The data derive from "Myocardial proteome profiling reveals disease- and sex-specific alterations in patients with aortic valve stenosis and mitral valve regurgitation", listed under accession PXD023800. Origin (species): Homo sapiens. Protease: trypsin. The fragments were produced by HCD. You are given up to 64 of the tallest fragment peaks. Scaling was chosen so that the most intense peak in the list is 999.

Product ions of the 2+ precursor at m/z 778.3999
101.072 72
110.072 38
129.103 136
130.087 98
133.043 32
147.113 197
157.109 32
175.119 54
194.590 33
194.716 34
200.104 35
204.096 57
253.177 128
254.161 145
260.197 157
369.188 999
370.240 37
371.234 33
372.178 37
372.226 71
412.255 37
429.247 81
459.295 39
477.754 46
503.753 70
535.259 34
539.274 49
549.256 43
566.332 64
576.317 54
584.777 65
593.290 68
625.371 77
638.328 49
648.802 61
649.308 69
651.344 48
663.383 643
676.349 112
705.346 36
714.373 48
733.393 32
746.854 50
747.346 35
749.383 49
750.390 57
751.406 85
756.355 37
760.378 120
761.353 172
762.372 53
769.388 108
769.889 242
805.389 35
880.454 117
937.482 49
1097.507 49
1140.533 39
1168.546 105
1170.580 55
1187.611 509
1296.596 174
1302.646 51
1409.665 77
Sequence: RPDPATIEGC[Carbamidomethyl]AQLK (prob. 99%)
Calculated monoisotopic mass: 1554.7824 Da
Share of listed intensity explained: 62%
Protein: Inactive ADP-ribosyltransferase ARH2 (ADPRHL1, Q8NDY3)
Residues: 98-111
Order not shown by the fragments: R1-P2, P4-T6
Matched peaks:
Imm-Q 101.072
y1-H2O 129.103
y1-NH3 130.087
Imm-C(cam) 133.043
y1 147.113
internal AQ 200.104
b2 254.161
y2 260.197
b3 369.188
y3-NH3 371.234
y4 459.295
b10++ 549.256
b11++ 584.777
b6 638.328
b12++ 648.802
b12++ M+1 649.308
y6 676.349
b13++ 705.346
b7-H2O 733.393
b7 751.406
p-H2O++ 769.388
p-NH3++ 769.889
y7 805.389
b8 880.454
b9 937.482
b10 1097.507
b11 1168.546
y11-NH3 1170.580
y11 1187.611
b12 1296.596
y12 1302.646
b13 1409.665